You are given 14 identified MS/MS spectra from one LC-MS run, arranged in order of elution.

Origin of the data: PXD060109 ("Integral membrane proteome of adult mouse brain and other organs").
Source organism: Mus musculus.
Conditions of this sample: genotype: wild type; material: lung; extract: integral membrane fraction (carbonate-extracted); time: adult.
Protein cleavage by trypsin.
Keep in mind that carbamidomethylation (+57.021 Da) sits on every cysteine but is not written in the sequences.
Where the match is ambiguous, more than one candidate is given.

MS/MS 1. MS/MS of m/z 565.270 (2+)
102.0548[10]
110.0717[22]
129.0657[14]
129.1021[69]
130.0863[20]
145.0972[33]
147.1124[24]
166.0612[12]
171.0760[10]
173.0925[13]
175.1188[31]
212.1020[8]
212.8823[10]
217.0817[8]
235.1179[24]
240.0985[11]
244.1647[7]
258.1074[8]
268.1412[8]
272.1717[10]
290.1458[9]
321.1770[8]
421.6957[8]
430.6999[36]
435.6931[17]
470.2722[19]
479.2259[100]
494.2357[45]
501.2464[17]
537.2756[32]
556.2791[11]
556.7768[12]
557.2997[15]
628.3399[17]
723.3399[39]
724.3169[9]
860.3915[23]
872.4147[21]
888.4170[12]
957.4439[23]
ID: TAPHCLESSK
How sure: 0.99
Formula: C46H76N14O17S; Calculated monoisotopic mass: 1128.5234 Da; Bonds covered: 5 of 9; Species: Mus musculus; Order taken from the database: T1-A2, C5-E7
Peaks accounted for: 147.1124 [y1], 321.1770 [y3], 723.3399 [y6], 860.3915 [y7], 430.6999 [y7++], 957.4439 [y8], 479.2259 [y8++], 173.0925 [b2], 129.1021 [y1-H2O], 130.0863 [y1-NH3], 421.6957 [y7-H2O++], 145.0972 [a2], 217.0817 [internal-ES], 235.1179 [internal-PH], 102.0548 [imm. E], 110.0717 [imm. H]

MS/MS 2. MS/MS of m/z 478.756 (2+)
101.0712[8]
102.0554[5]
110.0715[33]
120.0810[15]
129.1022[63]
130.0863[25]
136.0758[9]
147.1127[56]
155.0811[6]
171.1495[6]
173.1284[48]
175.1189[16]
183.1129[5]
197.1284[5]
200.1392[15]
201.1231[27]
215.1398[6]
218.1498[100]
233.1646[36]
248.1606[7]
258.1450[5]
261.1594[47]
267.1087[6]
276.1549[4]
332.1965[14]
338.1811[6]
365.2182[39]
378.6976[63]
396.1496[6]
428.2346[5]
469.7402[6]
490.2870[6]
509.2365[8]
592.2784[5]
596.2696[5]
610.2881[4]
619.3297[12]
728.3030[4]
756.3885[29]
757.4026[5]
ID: TVHEELTK
How sure: 0.99
Formula: C41H69N11O15; Calculated monoisotopic mass: 955.4975 Da; Bonds covered: 7 of 7; Species: Mus musculus; Order taken from the database: none
Peaks accounted for: 147.1127 [y1], 248.1606 [y2], 490.2870 [y4], 619.3297 [y5], 756.3885 [y6], 378.6976 [y6++], 428.2346 [y7++], 201.1231 [b2], 338.1811 [b3], 596.2696 [b5], 129.1022 [y1-H2O], 130.0863 [y1-NH3], 183.1129 [b2-H2O], 173.1284 [a2], 197.1284 [internal-LT-H2O], 215.1398 [internal-LT], 267.1087 [internal-HE], 396.1496 [internal-HEE], 509.2365 [internal-HEEL], 102.0554 [imm. E], 110.0715 [imm. H]

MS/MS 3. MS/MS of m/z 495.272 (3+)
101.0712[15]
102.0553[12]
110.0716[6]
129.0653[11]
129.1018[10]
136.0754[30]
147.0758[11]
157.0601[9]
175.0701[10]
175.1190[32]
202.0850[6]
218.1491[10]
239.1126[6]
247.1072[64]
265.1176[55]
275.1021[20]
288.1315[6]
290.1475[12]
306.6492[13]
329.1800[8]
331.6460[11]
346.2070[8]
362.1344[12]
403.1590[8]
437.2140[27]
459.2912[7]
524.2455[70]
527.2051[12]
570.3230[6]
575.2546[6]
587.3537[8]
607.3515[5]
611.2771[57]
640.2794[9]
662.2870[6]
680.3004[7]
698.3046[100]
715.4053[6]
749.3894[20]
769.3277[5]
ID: THGVVIQPAYKDR
How sure: 0.90
Formula: C66H106N20O19; Calculated monoisotopic mass: 1482.7943 Da; Bonds covered: 5 of 12; Species: Mus musculus; Order taken from the database: T1-H2, G3-I6, P8-K11
Peaks accounted for: 175.1190 [y1], 290.1475 [y2], 749.3894 [y6], 239.1126 [b2], 607.3515 [b6], 101.0712 [imm. Q], 110.0716 [imm. H], 136.0754 [imm. Y]
Probable second peptide in the scan: EYSSSFDR, charge 2, m/z 495.71; its peaks: 437.2140 [y3], 524.2455 [y4], 611.2771 [y5], 698.3046 [y6]

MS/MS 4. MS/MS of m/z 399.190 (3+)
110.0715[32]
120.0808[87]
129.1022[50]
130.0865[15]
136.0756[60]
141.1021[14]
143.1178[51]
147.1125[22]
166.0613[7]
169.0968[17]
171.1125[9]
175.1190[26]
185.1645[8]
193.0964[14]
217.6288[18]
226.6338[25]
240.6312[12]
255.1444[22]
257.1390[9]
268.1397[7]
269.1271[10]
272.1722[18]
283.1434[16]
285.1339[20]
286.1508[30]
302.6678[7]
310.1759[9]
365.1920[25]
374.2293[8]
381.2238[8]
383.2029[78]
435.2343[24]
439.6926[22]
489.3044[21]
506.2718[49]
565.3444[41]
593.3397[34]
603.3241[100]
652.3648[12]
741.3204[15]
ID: AVFHMDNAYK
How sure: 0.99
Formula: C54H78N14O15S; Calculated monoisotopic mass: 1194.5492 Da; Bonds covered: 5 of 9; Species: Mus musculus; Order taken from the database: A1-V2, M5-A8
Peaks accounted for: 147.1125 [y1], 310.1759 [y2], 741.3204 [y6], 439.6926 [y7++], 171.1125 [b2], 129.1022 [y1-H2O], 130.0865 [y1-NH3], 143.1178 [a2], 110.0715 [imm. H], 120.0808 [imm. F], 136.0756 [imm. Y]
Probable second peptide in the scan: ERPPLPAYPR, charge 3, m/z 399.22; its peaks: 175.1190 [y1], 272.1722 [y2], 286.1508 [b2], 383.2029 [b3], 435.2343 [y3], 506.2718 [y4], 593.3397 [b5], 603.3241 [y5]

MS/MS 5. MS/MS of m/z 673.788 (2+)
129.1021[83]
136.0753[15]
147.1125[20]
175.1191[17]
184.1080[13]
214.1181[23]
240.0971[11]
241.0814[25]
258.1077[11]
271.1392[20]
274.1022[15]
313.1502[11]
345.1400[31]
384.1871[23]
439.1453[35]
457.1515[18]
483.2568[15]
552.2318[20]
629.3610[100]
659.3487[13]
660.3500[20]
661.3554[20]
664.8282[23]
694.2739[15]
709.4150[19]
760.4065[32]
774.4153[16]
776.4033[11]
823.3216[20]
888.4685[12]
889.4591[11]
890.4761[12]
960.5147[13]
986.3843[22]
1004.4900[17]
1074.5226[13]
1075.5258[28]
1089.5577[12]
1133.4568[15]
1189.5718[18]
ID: VNFYETCEER
How sure: 0.90
Formula: C57H83N15O21S; Calculated monoisotopic mass: 1345.5609 Da; Bonds covered: 5 of 9; Order taken from the database: V1-N2, T6-E9
Peaks accounted for: 175.1191 [y1], 694.2739 [y5], 823.3216 [y6], 986.3843 [y7], 1133.4568 [y8], 214.1181 [b2], 136.0753 [imm. Y]

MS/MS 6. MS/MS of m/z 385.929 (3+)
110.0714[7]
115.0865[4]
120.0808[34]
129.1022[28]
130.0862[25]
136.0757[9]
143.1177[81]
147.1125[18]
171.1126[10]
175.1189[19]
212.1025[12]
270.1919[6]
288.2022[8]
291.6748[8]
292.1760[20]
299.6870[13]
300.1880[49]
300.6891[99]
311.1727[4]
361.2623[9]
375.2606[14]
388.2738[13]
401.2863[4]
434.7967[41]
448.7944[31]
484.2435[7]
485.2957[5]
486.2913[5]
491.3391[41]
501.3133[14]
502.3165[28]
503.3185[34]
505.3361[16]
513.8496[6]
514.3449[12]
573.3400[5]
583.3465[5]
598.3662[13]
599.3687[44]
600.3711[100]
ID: RIIRPIFLK
How sure: 0.99
Formula: C56H98N16O10; Calculated monoisotopic mass: 1154.7652 Da; Bonds covered: 4 of 8; Species: Mus musculus; Order taken from the database: R1-I2, I3-I6
Peaks accounted for: 147.1125 [y1], 270.1919 [b2], 375.2606 [b6++], 448.7944 [b7++], 505.3361 [b8++], 129.1022 [y1-H2O], 130.0862 [y1-NH3], 503.3185 [y4-NH3], 600.3711 [y5-NH3], 300.6891 [y5-NH3++], 120.0808 [imm. F]

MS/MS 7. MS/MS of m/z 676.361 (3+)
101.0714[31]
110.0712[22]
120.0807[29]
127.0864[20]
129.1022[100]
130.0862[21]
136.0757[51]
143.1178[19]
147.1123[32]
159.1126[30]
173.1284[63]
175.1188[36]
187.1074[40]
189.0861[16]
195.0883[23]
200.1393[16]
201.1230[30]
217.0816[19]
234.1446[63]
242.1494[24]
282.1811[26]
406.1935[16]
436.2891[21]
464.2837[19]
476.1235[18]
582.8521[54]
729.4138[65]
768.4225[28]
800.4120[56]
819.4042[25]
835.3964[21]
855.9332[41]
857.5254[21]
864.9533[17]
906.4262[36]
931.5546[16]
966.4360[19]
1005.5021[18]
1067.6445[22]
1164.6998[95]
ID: VSIQGCM[+15.9949]APPIKPLLGDSK
How sure: 0.99
Formula: C88H151N23O27S2; Calculated monoisotopic mass: 2026.0591 Da; Bonds covered: 8 of 18; Species: Mus musculus; Order taken from the database: V1-S2, I3-Q4, G5-A8, P10-K12, P13-L15, G16-D17
Peaks accounted for: 147.1123 [y1], 234.1446 [y2], 406.1935 [y4], 729.4138 [y7], 1067.6445 [y10], 1164.6998 [y11], 582.8521 [y11++], 800.4120 [y15++], 187.1074 [b2], 129.1022 [y1-H2O], 130.0862 [y1-NH3], 195.0883 [y4-NH3++], 855.9332 [y16-NH3++], 282.1811 [b3-H2O], 159.1126 [a2], 173.1284 [internal-SI-CO], 201.1230 [internal-SI], 242.1494 [internal-IQ], 436.2891 [internal-PPIK], 101.0714 [imm. Q]

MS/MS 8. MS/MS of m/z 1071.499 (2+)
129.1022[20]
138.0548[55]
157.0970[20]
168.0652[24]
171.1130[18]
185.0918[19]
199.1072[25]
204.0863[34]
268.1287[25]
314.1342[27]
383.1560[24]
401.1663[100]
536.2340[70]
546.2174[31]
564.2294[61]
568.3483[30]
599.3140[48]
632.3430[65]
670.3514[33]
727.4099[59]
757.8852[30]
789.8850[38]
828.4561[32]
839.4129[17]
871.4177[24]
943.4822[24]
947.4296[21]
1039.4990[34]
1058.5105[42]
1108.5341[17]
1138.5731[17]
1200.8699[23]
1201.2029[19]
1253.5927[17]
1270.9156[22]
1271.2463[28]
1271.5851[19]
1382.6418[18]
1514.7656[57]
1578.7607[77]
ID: SPTDYPVEDAFCKPQLM[+15.9949]K
How sure: 0.90
Formula: C94H144N22O31S2; Calculated monoisotopic mass: 2140.9809 Da; Bonds covered: 7 of 17; Species: Mus musculus; Order taken from the database: S1-P2, T3-D4, P6-V7, A10-K13, P14-K18
Peaks accounted for: 632.3430 [y5], 1138.5731 [y9], 1253.5927 [y10], 1382.6418 [y11], 1578.7607 [y13], 789.8850 [y13++], 871.4177 [y14++], 185.0918 [b2], 401.1663 [b4], 564.2294 [b5], 129.1022 [y1-H2O], 568.3483 [y5-CH4SO], 1514.7656 [y13-CH4SO], 757.8852 [y13-CH4SO++], 839.4129 [y14-CH4SO++], 268.1287 [b3-H2O], 383.1560 [b4-H2O], 546.2174 [b5-H2O], 157.0970 [a2], 536.2340 [a5], 1039.4990 [precursor-CH4SO++], 314.1342 [internal-PTD]

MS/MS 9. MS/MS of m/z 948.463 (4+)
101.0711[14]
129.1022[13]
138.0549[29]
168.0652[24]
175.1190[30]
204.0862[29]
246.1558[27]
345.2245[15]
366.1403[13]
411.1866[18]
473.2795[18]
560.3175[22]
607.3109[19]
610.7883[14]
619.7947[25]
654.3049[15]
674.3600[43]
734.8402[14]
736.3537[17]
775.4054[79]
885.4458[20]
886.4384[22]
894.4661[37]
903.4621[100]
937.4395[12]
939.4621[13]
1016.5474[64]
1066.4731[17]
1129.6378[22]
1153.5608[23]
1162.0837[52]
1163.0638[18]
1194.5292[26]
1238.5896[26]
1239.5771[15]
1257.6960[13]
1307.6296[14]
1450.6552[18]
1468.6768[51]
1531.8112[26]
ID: ETPSCPKPVQDTQPPESPVENSEQLLQTNSGAVAR
How sure: 0.90
Formula: C158H256N46O60S; Calculated monoisotopic mass: 3789.8116 Da; Bonds covered: 13 of 34; Species: Mus musculus; Order taken from the database: E1-D11, T12-Q13, P14-E23, G31-A32
Peaks accounted for: 175.1190 [y1], 246.1558 [y2], 345.2245 [y3], 473.2795 [y5], 560.3175 [y6], 674.3600 [y7], 775.4054 [y8], 903.4621 [y9], 1016.5474 [y10], 1129.6378 [y11], 1257.6960 [y12], 1162.0837 [y22++], 1239.5771 [b11], 1468.6768 [b13], 734.8402 [b13++], 885.4458 [y9-H2O], 886.4384 [y9-NH3], 1153.5608 [y22-NH3++], 1450.6552 [b13-H2O], 1194.5292 [b22-NH3++], 411.1866 [internal-PPES], 607.3109 [internal-PPESPV], 101.0711 [imm. Q]

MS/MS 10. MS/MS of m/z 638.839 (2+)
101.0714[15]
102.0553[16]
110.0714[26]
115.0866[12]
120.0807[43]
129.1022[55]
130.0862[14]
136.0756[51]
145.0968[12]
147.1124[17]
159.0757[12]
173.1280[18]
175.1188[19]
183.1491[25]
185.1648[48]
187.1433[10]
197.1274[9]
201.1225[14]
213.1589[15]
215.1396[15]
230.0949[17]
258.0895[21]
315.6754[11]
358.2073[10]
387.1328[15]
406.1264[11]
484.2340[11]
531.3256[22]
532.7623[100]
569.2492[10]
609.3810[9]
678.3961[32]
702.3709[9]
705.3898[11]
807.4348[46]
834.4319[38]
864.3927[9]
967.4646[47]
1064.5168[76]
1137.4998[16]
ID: IVPCEFGVLSR
How sure: 0.99
Formula: C57H93N15O16S; Calculated monoisotopic mass: 1275.6645 Da; Bonds covered: 6 of 10; Species: Mus musculus; Order taken from the database: I1-V2, G7-S10
Peaks accounted for: 175.1188 [y1], 531.3256 [y5], 678.3961 [y6], 807.4348 [y7], 967.4646 [y8], 484.2340 [y8++], 1064.5168 [y9], 532.7623 [y9++], 213.1589 [b2], 358.2073 [y3-NH3], 185.1648 [a2], 173.1280 [internal-LS-CO], 197.1274 [internal-VP], 201.1225 [internal-LS], 230.0949 [internal-PC-CO], 258.0895 [internal-PC], 387.1328 [internal-PCE], 102.0553 [imm. E], 120.0807 [imm. F]

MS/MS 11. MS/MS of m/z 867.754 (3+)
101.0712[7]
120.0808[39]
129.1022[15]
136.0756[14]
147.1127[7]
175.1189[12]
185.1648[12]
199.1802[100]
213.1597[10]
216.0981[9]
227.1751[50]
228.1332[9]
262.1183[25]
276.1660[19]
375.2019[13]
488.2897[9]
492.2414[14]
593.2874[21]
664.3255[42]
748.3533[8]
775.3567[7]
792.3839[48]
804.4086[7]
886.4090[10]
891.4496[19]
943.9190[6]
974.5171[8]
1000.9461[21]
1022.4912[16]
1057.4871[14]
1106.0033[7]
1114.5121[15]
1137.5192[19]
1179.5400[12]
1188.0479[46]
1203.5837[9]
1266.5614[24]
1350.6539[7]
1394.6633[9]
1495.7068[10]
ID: IIFNLNDFETKEDMVQATSETR
How sure: 0.99
Formula: C112H177N29O40S; Calculated monoisotopic mass: 2600.2428 Da; Bonds covered: 18 of 21; Species: Mus musculus; Order taken from the database: F8-E9, S19-E20
Peaks accounted for: 175.1189 [y1], 276.1660 [y2], 492.2414 [y4], 593.2874 [y5], 664.3255 [y6], 792.3839 [y7], 891.4496 [y8], 1022.4912 [y9], 1137.5192 [y10], 1266.5614 [y11], 1394.6633 [y12], 1495.7068 [y13], 748.3533 [y13++], 886.4090 [y15++], 943.9190 [y16++], 1000.9461 [y17++], 1057.4871 [y18++], 1114.5121 [y19++], 1188.0479 [y20++], 227.1751 [b2], 488.2897 [b4], 775.3567 [y7-NH3], 1106.0033 [y19-NH3++], 1179.5400 [y20-NH3++], 199.1802 [a2], 228.1332 [internal-NL], 262.1183 [internal-FN], 375.2019 [internal-IFN], 101.0712 [imm. Q], 120.0808 [imm. F]

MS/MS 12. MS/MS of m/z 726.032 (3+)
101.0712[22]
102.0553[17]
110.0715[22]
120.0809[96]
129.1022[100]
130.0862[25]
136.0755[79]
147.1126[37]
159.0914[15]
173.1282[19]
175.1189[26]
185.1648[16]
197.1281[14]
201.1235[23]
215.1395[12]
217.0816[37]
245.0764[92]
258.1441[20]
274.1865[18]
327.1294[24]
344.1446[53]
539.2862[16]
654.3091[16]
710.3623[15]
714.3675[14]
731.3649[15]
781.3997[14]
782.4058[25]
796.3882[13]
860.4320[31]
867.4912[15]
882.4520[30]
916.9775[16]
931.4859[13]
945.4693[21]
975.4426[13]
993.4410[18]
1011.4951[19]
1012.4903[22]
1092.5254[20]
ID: DEVIKELQEFYKDTYQK
How sure: 0.99
Formula: C99H150N22O33; Calculated monoisotopic mass: 2175.0736 Da; Bonds covered: 11 of 16; Species: Mus musculus; Order taken from the database: D1-E2, L7-E9, T14-Q16
Peaks accounted for: 147.1126 [y1], 539.2862 [y4], 654.3091 [y5], 782.4058 [y6], 945.4693 [y7], 1092.5254 [y8], 796.3882 [y12++], 860.4320 [y13++], 916.9775 [y14++], 245.0764 [b2], 344.1446 [b3], 714.3675 [b6], 129.1022 [y1-H2O], 130.0862 [y1-NH3], 258.1441 [y2-NH3], 217.0816 [a2], 101.0712 [imm. Q], 102.0553 [imm. E], 120.0809 [imm. F], 136.0755 [imm. Y]

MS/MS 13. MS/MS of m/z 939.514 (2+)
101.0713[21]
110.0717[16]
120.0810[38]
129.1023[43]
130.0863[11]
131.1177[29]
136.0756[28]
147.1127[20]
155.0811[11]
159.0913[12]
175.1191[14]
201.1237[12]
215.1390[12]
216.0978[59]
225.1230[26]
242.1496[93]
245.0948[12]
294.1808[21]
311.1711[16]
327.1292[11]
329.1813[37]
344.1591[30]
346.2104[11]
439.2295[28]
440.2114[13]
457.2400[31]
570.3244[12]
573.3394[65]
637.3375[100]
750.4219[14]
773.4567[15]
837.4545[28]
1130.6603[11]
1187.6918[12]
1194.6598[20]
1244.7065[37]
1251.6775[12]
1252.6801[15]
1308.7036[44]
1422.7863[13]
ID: IQSQIGGPFLSLPM[+15.9949]VFK
How sure: 0.99
Formula: C88H140N20O23S; Calculated monoisotopic mass: 1877.0121 Da; Bonds covered: 11 of 16; Species: Mus musculus; Order taken from the database: I1-Q2, P8-L10, P13-V15
Peaks accounted for: 147.1127 [y1], 294.1808 [y2], 637.3375 [y5], 750.4219 [y6], 837.4545 [y7], 1194.6598 [y10], 1251.6775 [y11], 1308.7036 [y12], 242.1496 [b2], 329.1813 [b3], 457.2400 [b4], 570.3244 [b5], 129.1023 [y1-H2O], 130.0863 [y1-NH3], 573.3394 [y5-CH4SO], 773.4567 [y7-CH4SO], 1130.6603 [y10-CH4SO], 1244.7065 [y12-CH4SO], 225.1230 [b2-NH3], 311.1711 [b3-H2O], 439.2295 [b4-H2O], 440.2114 [b4-NH3], 155.0811 [internal-GP], 201.1237 [internal-LS], 216.0978 [internal-QS], 245.0948 [internal-PM[+15.9949]], 344.1591 [internal-QSQ], 101.0713 [imm. Q], 120.0810 [imm. F], 1252.6801 [y11 iso1]

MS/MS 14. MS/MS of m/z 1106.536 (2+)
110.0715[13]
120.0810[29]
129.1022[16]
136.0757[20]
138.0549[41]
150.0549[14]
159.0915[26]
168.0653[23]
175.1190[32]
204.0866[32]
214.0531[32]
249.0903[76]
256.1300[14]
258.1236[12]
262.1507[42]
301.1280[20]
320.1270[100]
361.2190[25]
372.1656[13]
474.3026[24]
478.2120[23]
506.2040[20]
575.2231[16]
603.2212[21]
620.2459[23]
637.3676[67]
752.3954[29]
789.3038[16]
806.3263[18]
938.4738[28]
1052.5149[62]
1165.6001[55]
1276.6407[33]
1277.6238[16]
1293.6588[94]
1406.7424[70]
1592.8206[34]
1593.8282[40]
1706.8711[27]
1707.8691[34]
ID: TM[+15.9949]AWNWIQLNWDYLVSR
How sure: 0.99
Formula: C103H146N26O27S; Calculated monoisotopic mass: 2211.0571 Da; Bonds covered: 15 of 16; Species: Mus musculus; Order taken from the database: T1-M2
Peaks accounted for: 175.1190 [y1], 262.1507 [y2], 361.2190 [y3], 474.3026 [y4], 637.3676 [y5], 752.3954 [y6], 938.4738 [y7], 1052.5149 [y8], 1165.6001 [y9], 1293.6588 [y10], 1406.7424 [y11], 1592.8206 [y12], 1706.8711 [y13], 249.0903 [b2], 320.1270 [b3], 506.2040 [b4], 620.2459 [b5], 806.3263 [b6], 1276.6407 [y10-NH3], 256.1300 [b3-CH4SO], 603.2212 [b5-NH3], 789.3038 [b6-NH3], 478.2120 [a4], 258.1236 [internal-AW], 301.1280 [internal-WN], 372.1656 [internal-AWN], 136.0757 [imm. Y], 159.0915 [imm. W], 1593.8282 [y12 iso1], 1707.8691 [y13 iso1]